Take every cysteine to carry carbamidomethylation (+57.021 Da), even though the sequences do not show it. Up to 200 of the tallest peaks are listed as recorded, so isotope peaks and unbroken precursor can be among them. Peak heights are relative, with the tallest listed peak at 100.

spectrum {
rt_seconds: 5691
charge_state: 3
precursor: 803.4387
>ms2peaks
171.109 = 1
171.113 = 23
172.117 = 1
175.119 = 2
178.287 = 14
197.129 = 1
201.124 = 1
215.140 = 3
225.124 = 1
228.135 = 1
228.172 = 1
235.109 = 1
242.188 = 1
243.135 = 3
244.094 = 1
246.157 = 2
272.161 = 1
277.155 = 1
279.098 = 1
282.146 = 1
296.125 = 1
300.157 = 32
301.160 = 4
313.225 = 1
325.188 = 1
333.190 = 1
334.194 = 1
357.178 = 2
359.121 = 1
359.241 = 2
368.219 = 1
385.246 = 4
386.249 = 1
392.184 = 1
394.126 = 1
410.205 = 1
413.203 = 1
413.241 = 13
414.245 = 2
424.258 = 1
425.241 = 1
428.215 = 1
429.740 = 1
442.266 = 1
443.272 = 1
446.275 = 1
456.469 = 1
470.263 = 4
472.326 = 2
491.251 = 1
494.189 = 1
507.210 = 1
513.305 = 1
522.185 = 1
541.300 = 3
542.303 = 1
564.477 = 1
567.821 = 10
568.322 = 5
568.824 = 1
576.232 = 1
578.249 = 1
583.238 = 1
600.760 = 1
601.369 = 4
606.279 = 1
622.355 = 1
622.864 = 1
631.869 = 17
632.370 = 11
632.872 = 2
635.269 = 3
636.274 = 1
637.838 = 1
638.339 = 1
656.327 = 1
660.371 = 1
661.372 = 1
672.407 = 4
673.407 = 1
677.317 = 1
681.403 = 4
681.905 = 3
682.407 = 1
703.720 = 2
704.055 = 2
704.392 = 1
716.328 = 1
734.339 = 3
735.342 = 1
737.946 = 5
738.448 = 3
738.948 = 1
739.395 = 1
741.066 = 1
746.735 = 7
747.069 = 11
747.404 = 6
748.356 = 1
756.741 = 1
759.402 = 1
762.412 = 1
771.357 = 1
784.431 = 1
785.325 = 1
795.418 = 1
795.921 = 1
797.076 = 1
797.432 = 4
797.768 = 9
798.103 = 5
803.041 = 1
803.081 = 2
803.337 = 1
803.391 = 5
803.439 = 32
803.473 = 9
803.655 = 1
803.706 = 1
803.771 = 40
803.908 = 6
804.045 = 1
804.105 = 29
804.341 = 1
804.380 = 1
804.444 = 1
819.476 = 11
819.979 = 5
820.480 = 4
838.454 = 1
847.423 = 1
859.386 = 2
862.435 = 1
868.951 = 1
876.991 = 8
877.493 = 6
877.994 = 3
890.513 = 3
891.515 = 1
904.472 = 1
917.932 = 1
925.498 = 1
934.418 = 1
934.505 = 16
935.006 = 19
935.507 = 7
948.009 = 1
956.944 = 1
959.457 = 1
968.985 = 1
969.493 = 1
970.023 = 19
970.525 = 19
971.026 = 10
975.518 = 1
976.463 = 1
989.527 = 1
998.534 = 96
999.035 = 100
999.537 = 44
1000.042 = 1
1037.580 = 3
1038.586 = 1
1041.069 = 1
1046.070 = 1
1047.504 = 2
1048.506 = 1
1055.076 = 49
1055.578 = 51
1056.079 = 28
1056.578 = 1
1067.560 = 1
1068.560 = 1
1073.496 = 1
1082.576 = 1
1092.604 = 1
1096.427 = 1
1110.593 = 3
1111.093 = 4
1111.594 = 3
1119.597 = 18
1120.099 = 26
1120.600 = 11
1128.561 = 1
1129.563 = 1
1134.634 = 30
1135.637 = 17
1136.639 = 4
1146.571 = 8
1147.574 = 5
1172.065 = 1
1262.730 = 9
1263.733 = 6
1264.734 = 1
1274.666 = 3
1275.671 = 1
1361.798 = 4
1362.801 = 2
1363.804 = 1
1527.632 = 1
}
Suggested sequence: GLELGADDYLVKPFAFAELLAR
Estimated probability: 99%
Mods: none
Explained intensity: 84%
Bonds covered: 21 of 21
Species: Escherichia coli
Neutral mass: 2407.294 Da
Matched peaks:
ion	m/z
y1	175.119
y2	246.157
y3	359.241
y4	472.326
y5	601.369
y6	672.407
y7	819.476
y8	890.513
y9	1037.580
y10	1134.634
y10^2	567.821
y11	1262.730
y11^2	631.869
y12	1361.798
y12^2	681.403
y13^2	737.946
y15^2	876.991
y16^2	934.505
y17^2	970.023
y18^2	998.534
y19^2	1055.076
y19^3	703.720
y20^2	1119.597
y20^3	746.735
y21^3	784.431
b2	171.113
b3	300.157
b4	413.241
b5	470.263
b6	541.300
b7	656.327
b8	771.357
b9	934.418
b10	1047.504
b11	1146.571
b12	1274.666
b12^2	637.838
b15^2	795.418
b16^2	868.951
b17^2	904.472
b18^2	968.985
y16-18^2	925.498
y18-18^2	989.527
y19-18^2	1046.070
y20-18^2	1110.593
b3-18	282.146
b11-18	1128.561
a3	272.161
a4	385.246
a5	442.266
a6	513.305
precursor-18^3	797.432
precursor-17^3	797.768
precursor^3	803.439
internal LE-28	215.140
internal LE-18	225.124
internal VK	228.172
internal LE	243.135
internal GAD	244.094
internal YL	277.155
internal DY	279.098
internal LGAD	357.178
internal GADD	359.121
internal DYL	392.184
internal DDY	394.126
internal DYLV	491.251
internal DDYL	507.210
b2 isotope	172.117
b3 isotope	301.160
a4 isotope	386.249
b4 isotope	414.245
a5 isotope	443.272
b6 isotope	542.303
y10^2 isotope	568.322
y10^2 2nd isotope	568.824
y11^2 isotope	632.370
y11^2 2nd isotope	632.872
b12^2 isotope	638.339
y6 isotope	673.407
y12^2 isotope	681.905
y12^2 2nd isotope	682.407
y19^3 isotope	704.055
y19^3 2nd isotope	704.392
y13^2 isotope	738.448
y13^2 2nd isotope	738.948
y20^3 isotope	747.069
y20^3 2nd isotope	747.404
b15^2 isotope	795.921
precursor-17^3 isotope	798.103
y7 isotope	820.480
y15^2 isotope	877.493
y15^2 2nd isotope	877.994
y8 isotope	891.515
y16^2 isotope	935.006
y16^2 2nd isotope	935.507
b18^2 isotope	969.493
y17^2 isotope	970.525
y17^2 2nd isotope	971.026
y18^2 isotope	999.035
y18^2 2nd isotope	999.537
y18^2 3rd isotope	1000.042
y9 isotope	1038.586
b10 isotope	1048.506
y19^2 isotope	1055.578
y19^2 2nd isotope	1056.079
y19^2 3rd isotope	1056.578
y20-18^2 isotope	1111.093
y20-18^2 2nd isotope	1111.594
y20^2 isotope	1120.099
y20^2 2nd isotope	1120.600
b11-18 isotope	1129.563
y10 isotope	1135.637
y10 2nd isotope	1136.639
b11 isotope	1147.574
y11 isotope	1263.733
y11 2nd isotope	1264.734
b12 isotope	1275.671
y12 isotope	1362.801
y12 2nd isotope	1363.804

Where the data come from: The origin of the sample is Escherichia coli. The protease used was trypsin. Instrument: Orbitrap Fusion Lumos, HCD.